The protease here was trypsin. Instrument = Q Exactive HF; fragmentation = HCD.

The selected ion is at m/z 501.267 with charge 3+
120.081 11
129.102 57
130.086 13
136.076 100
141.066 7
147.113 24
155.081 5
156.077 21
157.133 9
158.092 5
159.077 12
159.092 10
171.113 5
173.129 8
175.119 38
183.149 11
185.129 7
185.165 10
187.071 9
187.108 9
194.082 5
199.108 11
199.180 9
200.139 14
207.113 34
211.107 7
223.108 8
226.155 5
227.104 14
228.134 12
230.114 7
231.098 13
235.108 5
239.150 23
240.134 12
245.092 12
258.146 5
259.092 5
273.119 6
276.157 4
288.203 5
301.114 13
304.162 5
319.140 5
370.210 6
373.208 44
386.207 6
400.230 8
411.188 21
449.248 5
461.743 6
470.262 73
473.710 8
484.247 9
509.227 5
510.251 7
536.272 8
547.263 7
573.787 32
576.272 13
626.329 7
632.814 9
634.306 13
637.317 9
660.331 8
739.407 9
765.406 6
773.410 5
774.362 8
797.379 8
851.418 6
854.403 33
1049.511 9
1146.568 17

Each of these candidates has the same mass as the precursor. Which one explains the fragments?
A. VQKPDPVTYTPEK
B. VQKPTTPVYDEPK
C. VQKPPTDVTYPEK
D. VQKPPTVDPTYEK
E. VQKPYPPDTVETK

Result: C, VQKPPTDVTYPEK.

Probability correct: 0.99
Identified fragments: 129.102 y(1)-H2O; 130.086 y(1)-NH3; 136.076 immonium Y; 147.113 y(1); 187.108 y(3)++; 200.139 a(2); 211.107 b(2)-NH3; 228.134 b(2); 258.146 y(2)-H2O; 276.157 y(2); 373.208 y(3); 411.188 PPTD internal; 536.272 y(4); 573.787 y(10)++; 637.317 y(5); 851.418 y(7); 1049.511 y(9); 1146.568 y(10)